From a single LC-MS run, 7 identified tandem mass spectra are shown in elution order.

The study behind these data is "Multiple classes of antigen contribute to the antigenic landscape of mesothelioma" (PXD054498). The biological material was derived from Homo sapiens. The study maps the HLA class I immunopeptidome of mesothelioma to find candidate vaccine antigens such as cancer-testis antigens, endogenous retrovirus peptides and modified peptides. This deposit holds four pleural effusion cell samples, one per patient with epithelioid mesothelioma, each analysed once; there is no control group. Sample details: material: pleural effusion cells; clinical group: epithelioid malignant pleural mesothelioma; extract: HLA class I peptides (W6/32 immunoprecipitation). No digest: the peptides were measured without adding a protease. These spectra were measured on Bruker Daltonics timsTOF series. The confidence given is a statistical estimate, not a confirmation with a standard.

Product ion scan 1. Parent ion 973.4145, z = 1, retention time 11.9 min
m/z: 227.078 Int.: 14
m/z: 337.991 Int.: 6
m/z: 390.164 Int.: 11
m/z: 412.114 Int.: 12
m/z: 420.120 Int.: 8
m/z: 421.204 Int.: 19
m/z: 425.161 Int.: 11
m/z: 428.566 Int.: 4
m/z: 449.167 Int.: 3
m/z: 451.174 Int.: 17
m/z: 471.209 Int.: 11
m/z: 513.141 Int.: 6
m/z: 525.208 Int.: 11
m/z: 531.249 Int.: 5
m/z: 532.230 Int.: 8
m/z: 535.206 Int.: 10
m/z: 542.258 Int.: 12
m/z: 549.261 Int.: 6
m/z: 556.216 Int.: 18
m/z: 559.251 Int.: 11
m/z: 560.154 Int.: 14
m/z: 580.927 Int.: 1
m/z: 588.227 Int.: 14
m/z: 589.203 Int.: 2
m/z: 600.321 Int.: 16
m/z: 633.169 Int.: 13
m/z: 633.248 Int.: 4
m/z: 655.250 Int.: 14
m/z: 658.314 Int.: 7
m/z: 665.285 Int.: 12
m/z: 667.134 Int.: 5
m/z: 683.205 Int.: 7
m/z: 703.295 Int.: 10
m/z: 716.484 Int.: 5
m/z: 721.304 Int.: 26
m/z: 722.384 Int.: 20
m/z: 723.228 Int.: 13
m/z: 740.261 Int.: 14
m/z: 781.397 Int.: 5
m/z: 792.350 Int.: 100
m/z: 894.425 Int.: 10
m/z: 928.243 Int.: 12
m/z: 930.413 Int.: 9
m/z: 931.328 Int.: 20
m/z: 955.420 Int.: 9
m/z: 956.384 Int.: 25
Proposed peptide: SYSSQPAAY
Confidence in the match: confident
Mods: none; Residues whose order the peaks leave open: S1-S4, P6-A7
Explained peaks: y4+ at 421.204, b4+ at 425.161, y5-NH3+ at 532.230, b5-H2O+ at 535.206, y5+ at 549.261, b6-NH3+ at 633.248, b7-H2O+ at 703.295, b7+ at 721.304, b8+ at 792.350, prec-H2O+ at 955.420, prec-NH3+ at 956.384

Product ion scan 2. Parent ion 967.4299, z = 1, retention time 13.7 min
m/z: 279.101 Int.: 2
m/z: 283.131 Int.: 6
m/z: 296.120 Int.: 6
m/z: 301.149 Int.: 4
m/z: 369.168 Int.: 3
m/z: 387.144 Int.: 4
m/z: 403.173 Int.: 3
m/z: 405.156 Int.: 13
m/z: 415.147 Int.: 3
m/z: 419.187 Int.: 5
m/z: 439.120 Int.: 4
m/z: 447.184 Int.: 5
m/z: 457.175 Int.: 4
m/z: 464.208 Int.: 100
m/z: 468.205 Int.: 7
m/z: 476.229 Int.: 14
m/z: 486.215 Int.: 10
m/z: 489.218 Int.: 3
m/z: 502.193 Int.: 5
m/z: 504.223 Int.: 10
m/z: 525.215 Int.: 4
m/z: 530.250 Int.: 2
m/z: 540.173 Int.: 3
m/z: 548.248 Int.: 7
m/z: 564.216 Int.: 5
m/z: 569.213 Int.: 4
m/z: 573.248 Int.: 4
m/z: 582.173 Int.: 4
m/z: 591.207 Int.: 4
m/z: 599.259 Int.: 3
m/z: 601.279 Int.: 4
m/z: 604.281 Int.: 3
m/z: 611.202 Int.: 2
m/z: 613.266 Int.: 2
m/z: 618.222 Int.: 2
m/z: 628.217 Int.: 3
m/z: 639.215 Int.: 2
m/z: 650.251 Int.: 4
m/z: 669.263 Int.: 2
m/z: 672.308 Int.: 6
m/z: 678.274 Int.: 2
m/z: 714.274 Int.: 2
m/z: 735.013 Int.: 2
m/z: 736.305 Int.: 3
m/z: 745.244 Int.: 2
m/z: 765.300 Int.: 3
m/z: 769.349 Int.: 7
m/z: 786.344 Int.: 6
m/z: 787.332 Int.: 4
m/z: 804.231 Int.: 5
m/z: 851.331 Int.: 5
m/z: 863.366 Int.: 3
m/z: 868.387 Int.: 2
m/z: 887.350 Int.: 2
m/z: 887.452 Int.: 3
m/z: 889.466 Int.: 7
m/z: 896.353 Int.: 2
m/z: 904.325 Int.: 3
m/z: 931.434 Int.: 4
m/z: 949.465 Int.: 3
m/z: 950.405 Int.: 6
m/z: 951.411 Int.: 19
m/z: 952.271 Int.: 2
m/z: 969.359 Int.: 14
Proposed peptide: TTSDVPANY
Confidence in the match: confident
Mods: none; Residues whose order the peaks leave open: T1-D4, N8-Y9
Explained peaks: int. PAN at 283.131, y2+ at 296.120, b4-H2O+ at 387.144, int. TSDV at 403.173, b4+ at 405.156, y4-NH3+ at 447.184, y4+ at 464.208, a5+ at 476.229, b5-H2O+ at 486.215, b5+ at 504.223, b6+ at 601.279, b7+ at 672.308, prec-NH3+ at 950.405

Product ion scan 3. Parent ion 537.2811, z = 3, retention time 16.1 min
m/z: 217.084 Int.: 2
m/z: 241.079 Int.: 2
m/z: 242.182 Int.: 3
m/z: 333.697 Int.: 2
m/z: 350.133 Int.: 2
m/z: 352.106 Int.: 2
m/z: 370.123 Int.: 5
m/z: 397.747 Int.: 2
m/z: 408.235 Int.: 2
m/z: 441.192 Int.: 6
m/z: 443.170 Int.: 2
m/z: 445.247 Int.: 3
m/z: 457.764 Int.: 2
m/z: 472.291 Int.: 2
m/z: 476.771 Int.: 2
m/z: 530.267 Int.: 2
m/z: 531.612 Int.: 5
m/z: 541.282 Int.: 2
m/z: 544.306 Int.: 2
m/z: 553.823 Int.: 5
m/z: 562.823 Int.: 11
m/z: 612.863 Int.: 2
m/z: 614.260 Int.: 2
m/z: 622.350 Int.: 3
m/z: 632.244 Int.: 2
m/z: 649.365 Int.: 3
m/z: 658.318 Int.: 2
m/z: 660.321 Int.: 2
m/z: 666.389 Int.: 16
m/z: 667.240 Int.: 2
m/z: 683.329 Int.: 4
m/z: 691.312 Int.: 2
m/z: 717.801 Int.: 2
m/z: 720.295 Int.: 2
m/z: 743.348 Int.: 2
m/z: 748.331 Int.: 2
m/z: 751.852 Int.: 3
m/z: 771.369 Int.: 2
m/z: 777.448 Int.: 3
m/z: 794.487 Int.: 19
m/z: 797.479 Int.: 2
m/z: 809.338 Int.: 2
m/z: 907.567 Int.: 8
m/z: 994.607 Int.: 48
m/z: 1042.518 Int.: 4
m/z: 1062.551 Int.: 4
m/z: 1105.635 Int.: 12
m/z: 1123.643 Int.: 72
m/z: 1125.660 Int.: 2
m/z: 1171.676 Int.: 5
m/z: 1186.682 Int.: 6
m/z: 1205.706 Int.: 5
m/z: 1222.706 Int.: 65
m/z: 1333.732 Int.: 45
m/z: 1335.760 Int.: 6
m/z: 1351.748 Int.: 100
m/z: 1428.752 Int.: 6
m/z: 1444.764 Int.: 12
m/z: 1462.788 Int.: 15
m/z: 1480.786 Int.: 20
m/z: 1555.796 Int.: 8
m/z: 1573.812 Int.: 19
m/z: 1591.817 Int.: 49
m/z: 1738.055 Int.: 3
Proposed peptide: EEEVESLKSIRKY
Confidence in the match: confident
Mods: none; Residues whose order the peaks leave open: S9-K12
Explained peaks: int. ES at 217.084, b2-H2O+ at 241.079, int. LK at 242.182, y5++ at 333.697, b3-H2O+ at 370.123, y6++ at 397.747, y10+++ at 408.235, prec-NH3+++ at 531.612, y5-NH3+ at 649.365, y5+ at 666.389, y6-NH3+ at 777.448, y6+ at 794.487, y7+ at 907.567, y8+ at 994.607, y9-H2O+ at 1105.635, y9+ at 1123.643, y10-NH3+ at 1205.706, y10+ at 1222.706, y11-H2O+ at 1333.732, y11+ at 1351.748, b12+ at 1428.752, y12-H2O+ at 1462.788, y12+ at 1480.786

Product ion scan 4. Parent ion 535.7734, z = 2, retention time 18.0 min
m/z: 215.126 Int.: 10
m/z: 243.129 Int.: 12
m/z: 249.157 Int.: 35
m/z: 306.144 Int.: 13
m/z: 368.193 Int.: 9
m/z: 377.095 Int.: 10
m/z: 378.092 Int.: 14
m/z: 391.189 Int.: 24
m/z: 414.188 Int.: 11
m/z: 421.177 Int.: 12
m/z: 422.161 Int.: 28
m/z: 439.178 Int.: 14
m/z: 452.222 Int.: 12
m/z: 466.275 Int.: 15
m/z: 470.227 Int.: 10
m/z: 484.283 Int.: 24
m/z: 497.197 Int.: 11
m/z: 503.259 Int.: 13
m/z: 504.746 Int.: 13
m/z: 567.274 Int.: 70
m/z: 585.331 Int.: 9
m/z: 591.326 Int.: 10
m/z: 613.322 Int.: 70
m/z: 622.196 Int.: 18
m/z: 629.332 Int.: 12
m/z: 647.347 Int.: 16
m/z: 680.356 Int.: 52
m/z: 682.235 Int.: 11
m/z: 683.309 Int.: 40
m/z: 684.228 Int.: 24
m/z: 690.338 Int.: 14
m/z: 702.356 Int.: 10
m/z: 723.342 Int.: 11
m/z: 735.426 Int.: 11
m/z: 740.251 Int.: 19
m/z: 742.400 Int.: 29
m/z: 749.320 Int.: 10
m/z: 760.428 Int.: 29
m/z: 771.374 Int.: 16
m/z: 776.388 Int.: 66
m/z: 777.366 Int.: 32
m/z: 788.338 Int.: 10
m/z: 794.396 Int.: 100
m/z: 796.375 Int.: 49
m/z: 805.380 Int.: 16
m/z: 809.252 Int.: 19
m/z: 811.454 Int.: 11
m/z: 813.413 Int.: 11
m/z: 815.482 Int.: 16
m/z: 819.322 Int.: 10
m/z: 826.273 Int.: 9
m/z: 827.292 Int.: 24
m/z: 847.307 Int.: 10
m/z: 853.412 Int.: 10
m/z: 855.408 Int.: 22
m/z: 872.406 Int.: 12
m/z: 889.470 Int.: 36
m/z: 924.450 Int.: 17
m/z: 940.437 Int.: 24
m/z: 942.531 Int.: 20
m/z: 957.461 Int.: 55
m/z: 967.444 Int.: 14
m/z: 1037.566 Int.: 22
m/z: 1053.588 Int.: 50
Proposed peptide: LYNIKQEY
Confidence in the match: confident
Mods: none; Residues whose order the peaks leave open: none
Explained peaks: a2+ at 249.157, int. YNI at 391.189, y3+ at 439.178, y7-H2O++ at 470.227, int. NIKQ at 484.283, y4+ at 567.274, y5+ at 680.356, b6+ at 760.428, y6-H2O+ at 776.388, y6-NH3+ at 777.366, y6+ at 794.396, b7+ at 889.470, y7-NH3+ at 940.437, y7+ at 957.461

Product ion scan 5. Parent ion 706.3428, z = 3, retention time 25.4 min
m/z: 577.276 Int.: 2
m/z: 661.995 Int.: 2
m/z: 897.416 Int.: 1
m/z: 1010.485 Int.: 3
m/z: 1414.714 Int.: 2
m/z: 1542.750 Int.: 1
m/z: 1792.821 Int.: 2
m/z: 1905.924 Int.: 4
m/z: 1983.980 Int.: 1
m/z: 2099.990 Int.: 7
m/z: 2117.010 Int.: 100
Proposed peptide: PNLNEEQRNGFIQSLKDD
Confidence in the match: probable
Mods: none; Residues whose order the peaks leave open: N4-Q13, S14-D17
Explained peaks: y5+ at 577.276, y17++ at 1010.485, y15+ at 1792.821, y16+ at 1905.924, b17+ at 1983.980, prec+ at 2117.010

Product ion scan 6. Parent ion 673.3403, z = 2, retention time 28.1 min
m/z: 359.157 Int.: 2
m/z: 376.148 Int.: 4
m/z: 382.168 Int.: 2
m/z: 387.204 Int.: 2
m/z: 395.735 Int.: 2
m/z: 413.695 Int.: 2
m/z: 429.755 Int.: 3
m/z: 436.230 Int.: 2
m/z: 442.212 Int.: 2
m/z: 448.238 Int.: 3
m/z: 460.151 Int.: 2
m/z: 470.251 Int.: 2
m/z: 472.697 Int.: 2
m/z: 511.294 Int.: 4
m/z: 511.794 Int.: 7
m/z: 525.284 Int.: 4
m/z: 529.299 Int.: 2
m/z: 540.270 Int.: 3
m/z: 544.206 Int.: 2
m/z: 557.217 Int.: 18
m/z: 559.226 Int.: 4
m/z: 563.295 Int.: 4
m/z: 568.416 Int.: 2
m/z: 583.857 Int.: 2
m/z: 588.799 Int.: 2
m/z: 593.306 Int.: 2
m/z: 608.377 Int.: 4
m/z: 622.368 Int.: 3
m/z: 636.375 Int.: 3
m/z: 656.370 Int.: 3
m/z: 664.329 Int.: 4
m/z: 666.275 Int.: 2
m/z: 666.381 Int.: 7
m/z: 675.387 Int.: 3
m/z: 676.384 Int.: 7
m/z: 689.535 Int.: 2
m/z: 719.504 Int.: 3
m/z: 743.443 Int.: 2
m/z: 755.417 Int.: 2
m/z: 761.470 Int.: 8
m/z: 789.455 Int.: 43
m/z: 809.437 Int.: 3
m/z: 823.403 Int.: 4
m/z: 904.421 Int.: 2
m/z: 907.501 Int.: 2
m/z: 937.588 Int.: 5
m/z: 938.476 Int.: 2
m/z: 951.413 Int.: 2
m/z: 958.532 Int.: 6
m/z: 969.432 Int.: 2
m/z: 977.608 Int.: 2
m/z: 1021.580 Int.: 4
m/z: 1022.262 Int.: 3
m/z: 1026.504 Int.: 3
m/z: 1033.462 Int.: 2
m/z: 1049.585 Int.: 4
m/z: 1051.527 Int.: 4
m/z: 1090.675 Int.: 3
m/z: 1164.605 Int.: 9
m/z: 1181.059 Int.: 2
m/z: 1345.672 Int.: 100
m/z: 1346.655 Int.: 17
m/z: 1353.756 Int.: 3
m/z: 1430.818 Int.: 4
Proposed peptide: RYKDILPYDY
Confidence in the match: confident
Mods: none; Residues whose order the peaks leave open: R1-Y2, K3-D4, P7-Y8
Explained peaks: int. PYD at 376.148, b8++ at 525.284, y4+ at 557.217, b4+ at 563.295, prec-H2O++ at 664.329, b5+ at 676.384, a6+ at 761.470, b6+ at 789.455, a8+ at 1021.580, y8+ at 1026.504, b8+ at 1049.585, b9+ at 1164.605, prec+ at 1345.672, prec+ iso1 at 1346.655

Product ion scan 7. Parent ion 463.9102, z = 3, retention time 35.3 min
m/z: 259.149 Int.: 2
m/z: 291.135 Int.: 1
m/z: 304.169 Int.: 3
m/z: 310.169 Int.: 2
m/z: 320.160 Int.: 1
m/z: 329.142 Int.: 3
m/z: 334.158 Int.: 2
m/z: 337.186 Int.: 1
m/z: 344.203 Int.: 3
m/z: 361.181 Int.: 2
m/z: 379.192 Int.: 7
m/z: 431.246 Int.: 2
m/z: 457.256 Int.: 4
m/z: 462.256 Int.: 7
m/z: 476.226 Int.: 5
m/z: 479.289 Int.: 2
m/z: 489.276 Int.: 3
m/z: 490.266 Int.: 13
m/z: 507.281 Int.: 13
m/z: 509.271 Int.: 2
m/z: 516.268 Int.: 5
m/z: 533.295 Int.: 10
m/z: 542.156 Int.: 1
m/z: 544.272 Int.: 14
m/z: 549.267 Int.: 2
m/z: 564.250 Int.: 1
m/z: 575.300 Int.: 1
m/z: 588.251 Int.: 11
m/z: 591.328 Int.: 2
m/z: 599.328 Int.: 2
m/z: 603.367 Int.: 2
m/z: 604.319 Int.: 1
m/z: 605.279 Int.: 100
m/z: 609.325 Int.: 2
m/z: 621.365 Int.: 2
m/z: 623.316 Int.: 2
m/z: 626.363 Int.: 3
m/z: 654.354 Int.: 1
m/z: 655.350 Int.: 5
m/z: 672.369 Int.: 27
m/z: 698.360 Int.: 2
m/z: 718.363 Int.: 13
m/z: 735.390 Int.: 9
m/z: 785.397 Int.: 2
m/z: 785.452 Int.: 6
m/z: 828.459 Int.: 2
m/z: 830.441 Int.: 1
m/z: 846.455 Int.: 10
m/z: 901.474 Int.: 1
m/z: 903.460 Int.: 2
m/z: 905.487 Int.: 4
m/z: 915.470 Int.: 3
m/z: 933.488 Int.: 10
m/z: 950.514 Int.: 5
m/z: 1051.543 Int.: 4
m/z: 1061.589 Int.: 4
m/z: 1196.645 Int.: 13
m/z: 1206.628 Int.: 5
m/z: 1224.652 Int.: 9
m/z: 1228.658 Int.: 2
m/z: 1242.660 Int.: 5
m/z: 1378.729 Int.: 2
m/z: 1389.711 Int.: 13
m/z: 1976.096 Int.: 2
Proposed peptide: RFWDIKSKYF
Confidence in the match: confident
Mods: none; Residues whose order the peaks leave open: R1-F2, W3-D4
Explained peaks: b2+ at 304.169, y2+ at 329.142, int. FW at 334.158, int. SKY-H2O at 361.181, int. SKY at 379.192, a3+ at 462.256, y4+ at 544.272, b4-NH3+ at 588.251, b9-NH3++ at 604.319, b4+ at 605.279, y5-H2O+ at 654.354, y5-NH3+ at 655.350, y5+ at 672.369, b5+ at 718.363, y6+ at 785.452, b6-H2O+ at 828.459, b6+ at 846.455, a7+ at 905.487, b7-H2O+ at 915.470, b7+ at 933.488, b8+ at 1061.589, a9+ at 1196.645, b9-H2O+ at 1206.628, b9+ at 1224.652, prec+ at 1389.711